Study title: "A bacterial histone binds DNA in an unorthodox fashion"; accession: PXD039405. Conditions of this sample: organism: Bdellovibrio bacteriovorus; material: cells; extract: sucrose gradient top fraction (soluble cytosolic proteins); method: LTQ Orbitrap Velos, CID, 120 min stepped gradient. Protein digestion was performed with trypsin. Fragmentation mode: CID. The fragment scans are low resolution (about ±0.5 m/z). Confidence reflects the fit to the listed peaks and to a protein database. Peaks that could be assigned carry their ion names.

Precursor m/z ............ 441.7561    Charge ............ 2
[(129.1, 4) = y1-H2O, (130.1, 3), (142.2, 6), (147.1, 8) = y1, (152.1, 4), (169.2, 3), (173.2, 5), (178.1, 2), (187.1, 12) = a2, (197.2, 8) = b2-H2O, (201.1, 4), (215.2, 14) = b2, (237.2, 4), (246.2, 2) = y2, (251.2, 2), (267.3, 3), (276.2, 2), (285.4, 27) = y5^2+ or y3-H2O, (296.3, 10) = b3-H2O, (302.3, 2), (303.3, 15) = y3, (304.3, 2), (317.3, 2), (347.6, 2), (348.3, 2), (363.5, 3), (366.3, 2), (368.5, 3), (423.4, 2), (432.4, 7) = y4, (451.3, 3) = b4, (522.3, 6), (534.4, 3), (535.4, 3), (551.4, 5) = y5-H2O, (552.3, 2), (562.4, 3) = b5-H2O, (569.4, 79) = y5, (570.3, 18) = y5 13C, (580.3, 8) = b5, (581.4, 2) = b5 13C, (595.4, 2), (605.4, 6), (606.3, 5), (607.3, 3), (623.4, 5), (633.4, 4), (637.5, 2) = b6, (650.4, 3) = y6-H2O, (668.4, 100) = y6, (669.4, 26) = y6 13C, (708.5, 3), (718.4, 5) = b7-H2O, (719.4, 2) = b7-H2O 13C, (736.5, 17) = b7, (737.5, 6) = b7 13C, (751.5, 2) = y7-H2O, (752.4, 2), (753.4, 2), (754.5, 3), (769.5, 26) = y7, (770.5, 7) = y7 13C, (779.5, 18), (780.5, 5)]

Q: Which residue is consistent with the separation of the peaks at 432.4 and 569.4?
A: The match is histidine (H): gap 137.0, residue mass 137.1.

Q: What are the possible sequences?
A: LTVHEGVK [99%]

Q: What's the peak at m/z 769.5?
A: The ion observed at m/z 769.5 is y7. It represents the last 7 residues (TVHEGVK), charge 1+.

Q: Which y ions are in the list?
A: y1, y2, y3, y4, y5, y6 and y7.

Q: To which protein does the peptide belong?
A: Lysine--tRNA ligase (lysS, Q6MKP9, Bdellovibrio bacteriovorus), residues 329 to 336.